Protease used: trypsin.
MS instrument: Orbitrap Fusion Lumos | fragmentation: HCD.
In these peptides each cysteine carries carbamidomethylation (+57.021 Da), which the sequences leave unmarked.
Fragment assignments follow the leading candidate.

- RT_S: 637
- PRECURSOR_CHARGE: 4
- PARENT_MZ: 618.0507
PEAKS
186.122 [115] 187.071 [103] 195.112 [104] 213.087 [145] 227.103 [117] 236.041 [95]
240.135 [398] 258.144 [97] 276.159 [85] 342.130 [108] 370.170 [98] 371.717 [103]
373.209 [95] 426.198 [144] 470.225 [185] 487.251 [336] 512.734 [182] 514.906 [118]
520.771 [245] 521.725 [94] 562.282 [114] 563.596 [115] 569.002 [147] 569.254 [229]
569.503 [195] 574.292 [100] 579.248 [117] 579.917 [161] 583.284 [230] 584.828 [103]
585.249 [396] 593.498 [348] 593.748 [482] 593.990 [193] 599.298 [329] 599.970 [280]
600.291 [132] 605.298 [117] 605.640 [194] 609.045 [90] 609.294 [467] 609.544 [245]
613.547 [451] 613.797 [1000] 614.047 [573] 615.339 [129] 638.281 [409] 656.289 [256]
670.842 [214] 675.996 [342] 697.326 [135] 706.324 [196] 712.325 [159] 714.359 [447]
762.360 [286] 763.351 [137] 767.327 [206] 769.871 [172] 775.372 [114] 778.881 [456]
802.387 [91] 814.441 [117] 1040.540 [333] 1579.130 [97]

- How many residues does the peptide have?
  A total of 22 residues.

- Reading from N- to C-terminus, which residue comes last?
  Lysine (K).

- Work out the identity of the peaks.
  y2 +EK: 276.159
y4 +PN: 487.251
y5 +K: 615.339
y7 +AQ: 814.441
y9 +PE: 1040.540
y9²⁺: 520.771
y10²⁺ +K: 584.828
y12²⁺ +GD: 670.842
y13²⁺ +S: 714.359
y14²⁺ +E: 778.881
y15³⁺ +K: 562.282
y16³⁺ +E: 605.298
y18³⁺ +PD: 675.996
b2 +EG: 187.071
b6: 656.289
y2-H2O: 258.144
y4-NH3: 470.225
y14-H2O²⁺: 769.871
b4-H2O: 426.198
b6-H2O: 638.281
b7-H2O: 767.327
b9-H2O²⁺: 512.734
b11-NH3²⁺: 585.249
b13-H2O²⁺: 706.324
precursor-H2O⁴⁺: 613.547
precursor-NH3⁴⁺: 613.797
int. PD: 213.087
int. PE: 227.103
int. PDE: 342.130
precursor-NH3⁴⁺ isotope: 614.047

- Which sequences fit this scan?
  * EGEKPDEKESGDKPEAQKPNEK, 0.99

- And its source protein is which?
  Hypoxia up-regulated protein 1 (Hyou1, Q9JKR6), residues 648 to 669.

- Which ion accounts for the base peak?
  That peak, m/z 613.797, is precursor-NH3⁴⁺: the whole peptide after loss of ammonia.

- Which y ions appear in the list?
  y2, y4, y5, y7, y9, y10, y12, y13, y14, y15, y16 and y18.